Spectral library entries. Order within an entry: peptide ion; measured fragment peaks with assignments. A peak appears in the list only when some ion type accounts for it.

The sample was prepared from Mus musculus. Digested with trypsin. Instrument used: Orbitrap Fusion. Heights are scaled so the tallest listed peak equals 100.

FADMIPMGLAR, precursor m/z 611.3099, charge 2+
120.08/34 [F immonium]
175.12/13 [y1]
191.12/9 [a2]
219.11/6 [b2]
247.07/6 [int DM]
318.11/4 [int ADM]
334.14/46 [b3]
437.18/5 [a4]
465.18/5 [b4]
627.33/6 [y6-NH3]
644.35/100 [y6]
757.44/12 [y7]
888.48/6 [y8]
1003.50/13 [y9]
Confidence in the match: 99%